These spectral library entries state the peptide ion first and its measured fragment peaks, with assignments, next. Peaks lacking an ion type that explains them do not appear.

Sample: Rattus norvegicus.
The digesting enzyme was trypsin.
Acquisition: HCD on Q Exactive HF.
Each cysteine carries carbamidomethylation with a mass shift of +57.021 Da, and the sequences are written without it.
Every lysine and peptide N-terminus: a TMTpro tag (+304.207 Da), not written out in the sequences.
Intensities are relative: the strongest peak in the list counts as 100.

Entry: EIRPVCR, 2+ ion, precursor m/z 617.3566
157.109	11	y1-H2O
158.093	29	y1-NH3
175.119	100	y1
305.215	43	cleaved tag
318.123	19	y2-NH3
357.159	17	int(PVC)
406.262	19	a1
434.257	56	b1
513.259	13	y4-H2O
514.244	21	y4-NH3
531.271	55	y4
547.341	13	b2
608.844	58	parent-NH3++
686.416	25	b3-NH3
783.429	16	y6-NH3
Confidence in the match: 90%

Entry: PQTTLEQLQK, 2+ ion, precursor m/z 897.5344
305.214	89	cleaved tag
371.192	8	int(LEQ)
451.319	100	y1
502.330	24	a2
530.325	54	b2
561.367	7	y2-H2O
562.352	21	y2-NH3
579.378	39	y2
603.377	12	a3
613.361	12	b3-H2O
631.373	40	b3
688.394	12	y9-NH3++
692.462	30	y3
704.424	11	a4
714.410	23	b4-H2O
732.420	47	b4
803.493	17	y4-NH3
817.511	11	a5
820.520	24	y4
827.494	15	b5-H2O
845.504	37	b5
946.550	9	a6
949.562	16	y5
974.546	52	b6
1062.644	10	y6
1102.605	34	b7
1215.686	8	b8
Confidence in the match: 90%

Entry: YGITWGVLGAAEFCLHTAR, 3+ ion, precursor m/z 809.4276
120.081	100	imm. F
136.076	66	imm. Y
159.092	76	imm. W
175.119	59	y1
246.157	14	y2
305.215	71	cleaved tag
468.277	25	b1
525.300	27	b2
597.346	14	y5
610.387	14	a3
638.382	35	b3
739.431	32	b4
904.445	16	y7
982.529	25	b6
1232.586	19	y11
Confidence in the match: 99%

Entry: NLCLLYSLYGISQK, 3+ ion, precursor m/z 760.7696
136.076	74	imm. Y
173.128	5	int(SL-CO)
201.123	5	int(SL)
216.098	5	int(SQ)
221.092	5	int(YG)
233.092	6	int(YS-H2O)
249.160	8	int(LY-CO)
251.102	5	int(YS)
258.145	4	int(GIS)
277.154	6	int(LY)
305.214	19	cleaved tag
419.257	22	b1
451.320	74	y1
504.346	5	a2
532.341	24	b2
562.352	10	y2-NH3
579.378	15	y2
664.377	8	a3
666.410	44	y3
692.372	69	b3
777.461	11	a4
779.495	5	y4
805.456	100	b4
836.516	14	y5
890.545	6	a5
918.540	47	b5
999.579	5	y6
1081.604	6	b6
1150.624	18	b7-H2O
1168.635	4	b7
Confidence in the match: 99%

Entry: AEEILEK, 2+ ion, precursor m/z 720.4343
215.139	2	int(EI-CO)
241.082	3	int(EE-H2O)
243.134	2	int(EI)
259.093	7	int(EE)
305.214	46	cleaved tag
348.257	17	a1
354.166	3	int(EEI-H2O)
372.177	4	int(EEI)
376.251	44	b1
451.320	62	y1
477.299	7	a2
505.294	34	b2
562.352	6	y2-H2O
580.363	29	y2
606.342	21	a3
634.337	100	b3
693.447	31	y3
747.421	60	b4
806.531	11	y4
832.511	3	a5
860.505	29	b5
935.573	6	y5
961.555	2	a6
989.548	18	b6
1064.615	5	y6
Confidence in the match: 99%